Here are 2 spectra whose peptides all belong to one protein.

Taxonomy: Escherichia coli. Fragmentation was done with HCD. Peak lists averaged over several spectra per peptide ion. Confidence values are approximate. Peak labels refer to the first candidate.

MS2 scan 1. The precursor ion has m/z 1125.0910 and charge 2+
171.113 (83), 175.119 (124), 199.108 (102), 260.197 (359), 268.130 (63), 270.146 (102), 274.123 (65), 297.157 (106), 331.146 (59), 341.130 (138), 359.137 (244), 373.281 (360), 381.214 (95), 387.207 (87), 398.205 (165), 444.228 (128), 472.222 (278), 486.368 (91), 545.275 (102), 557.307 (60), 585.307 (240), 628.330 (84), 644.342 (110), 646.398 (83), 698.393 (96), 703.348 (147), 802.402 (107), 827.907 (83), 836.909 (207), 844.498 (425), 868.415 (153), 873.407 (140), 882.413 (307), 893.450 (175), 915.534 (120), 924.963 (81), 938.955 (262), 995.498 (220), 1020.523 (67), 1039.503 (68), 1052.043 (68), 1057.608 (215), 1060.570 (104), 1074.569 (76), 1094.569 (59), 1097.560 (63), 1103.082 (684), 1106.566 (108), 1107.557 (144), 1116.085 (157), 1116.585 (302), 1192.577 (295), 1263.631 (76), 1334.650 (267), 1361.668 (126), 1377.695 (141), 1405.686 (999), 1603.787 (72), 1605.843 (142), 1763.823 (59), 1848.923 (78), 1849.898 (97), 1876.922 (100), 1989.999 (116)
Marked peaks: b14 1405.69, y7 844.50, y3 373.28, y2 260.20, b17++ 882.41, precursor-NH3++ 1116.59, b11 1192.58, internal-PTC[Carbamidomethyl]I 472.22, b13 1334.65, b18++ 938.96, internal-PTC[Carbamidomethyl] 359.14, internal-PTC[Carbamidomethyl]IL 585.31, b19++ 995.50, y10 1057.61, b4 398.21, precursor-H2O++ 1116.09, b14++ 703.35, y15 1605.84, a14 1377.70, b17-H2O++ 873.41, internal-PTC[Carbamidomethyl]-H2O 341.13, internal-PAQF 444.23, y8 915.53, b19 1990.00, b6 644.34, b16++ 802.40, internal-PAQ 297.16, b5 545.28, b2 199.11, b3 270.15, b18 1876.92, a18 13C 1849.90, internal-PTC[Carbamidomethyl]ILL 698.39, y4 486.37, internal-C[Carbamidomethyl]IL 387.21, y5 646.40, a2 171.11, a18 1848.92, y20++ 1074.57, b16 1603.79, b20++ 1052.04, b9 1020.52, internal-C[Carbamidomethyl]I 274.12, b17 1763.82
Peptide matches: {"TPAQFVGYRGDAAAPTC[Carbamidomethyl]ILLK": 0.99}

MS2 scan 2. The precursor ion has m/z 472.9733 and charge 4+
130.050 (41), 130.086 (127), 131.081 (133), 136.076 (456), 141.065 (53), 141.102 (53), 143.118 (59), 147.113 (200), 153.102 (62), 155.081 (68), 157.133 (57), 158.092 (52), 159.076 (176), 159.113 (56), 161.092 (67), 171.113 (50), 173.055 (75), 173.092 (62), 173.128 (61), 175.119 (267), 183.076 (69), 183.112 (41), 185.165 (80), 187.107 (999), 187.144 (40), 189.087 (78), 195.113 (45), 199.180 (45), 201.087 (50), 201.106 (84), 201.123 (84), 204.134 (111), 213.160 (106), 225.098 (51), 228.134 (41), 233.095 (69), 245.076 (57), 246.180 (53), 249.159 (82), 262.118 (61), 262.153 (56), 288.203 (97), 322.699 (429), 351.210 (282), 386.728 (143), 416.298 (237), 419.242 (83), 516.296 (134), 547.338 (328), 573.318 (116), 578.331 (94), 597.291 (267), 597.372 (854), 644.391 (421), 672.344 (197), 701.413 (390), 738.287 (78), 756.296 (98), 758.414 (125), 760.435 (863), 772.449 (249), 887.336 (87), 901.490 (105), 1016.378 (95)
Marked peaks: y5++ 322.70, y5 644.39, y6 701.41, y4 547.34, y6++ 351.21, y7 772.45, y3 416.30, y1 147.11, b2 159.08, y7++ 386.73, a2 131.08, y1-NH3 130.09, y8 901.49, b2-H2O 141.07
Peptide matches: {"TGDEMHSVMEAGPMLRK": 0.99}

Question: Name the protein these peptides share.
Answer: Malate synthase G (glcB, P37330).

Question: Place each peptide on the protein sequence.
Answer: TPAQFVGYRGDAAAPTCILLK (212-232), TGDEMHSVMEAGPMLRK (457-473).

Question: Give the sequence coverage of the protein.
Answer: Together they cover 38 out of 723 residues (5%).